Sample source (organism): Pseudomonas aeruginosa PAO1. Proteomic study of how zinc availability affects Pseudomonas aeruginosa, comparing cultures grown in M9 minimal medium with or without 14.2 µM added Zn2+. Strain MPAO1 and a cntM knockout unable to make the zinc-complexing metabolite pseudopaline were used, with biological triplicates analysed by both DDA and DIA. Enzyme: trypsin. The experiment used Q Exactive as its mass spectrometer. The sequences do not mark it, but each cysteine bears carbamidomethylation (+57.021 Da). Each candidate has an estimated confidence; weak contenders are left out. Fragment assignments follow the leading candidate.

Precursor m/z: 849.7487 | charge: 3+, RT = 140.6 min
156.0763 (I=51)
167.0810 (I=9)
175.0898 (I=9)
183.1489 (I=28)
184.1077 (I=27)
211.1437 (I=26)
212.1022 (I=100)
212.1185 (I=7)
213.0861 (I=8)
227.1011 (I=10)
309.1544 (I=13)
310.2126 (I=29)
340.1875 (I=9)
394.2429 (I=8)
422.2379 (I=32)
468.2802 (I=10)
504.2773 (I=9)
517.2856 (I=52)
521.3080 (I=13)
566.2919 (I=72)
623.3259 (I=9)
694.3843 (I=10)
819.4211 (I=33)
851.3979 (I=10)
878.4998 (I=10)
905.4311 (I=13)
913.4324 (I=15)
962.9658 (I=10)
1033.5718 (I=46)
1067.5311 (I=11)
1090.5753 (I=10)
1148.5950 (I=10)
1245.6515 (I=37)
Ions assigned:
int PN 212.1022
y(5)+ 566.2919
y(9)++ 517.2856
y(1)+ 156.0763
y(9)+ 1033.5718
y(11)+ 1245.6515
int PNPI 422.2379
int PIV 310.2126
int PI-CO 183.1489
int PN-CO 184.1077
int PI 211.1437
int PNP 309.1544
int PNPIV 521.3080
y(19)++ 1067.5311
int PEIK 468.2802
y(6)+ 694.3843
int PE 227.1011
y(10)+ 1148.5950
a(2)+ 175.0898
y(11)++ 623.3259
int PEI 340.1875
int PD 213.0861
Match: MAPNPIVFACSNPDPEIKPELAH (prob. 90%)
Modified residues: only the fixed ones
Explained intensity: 82%
Bonds covered: 7 of 22
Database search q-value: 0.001
From protein: NADP-dependent malic enzyme (PA5046, Q9HUD3)
Residues: 274-296
Protein's organism: Pseudomonas aeruginosa
Neutral mass: 2546.224 Da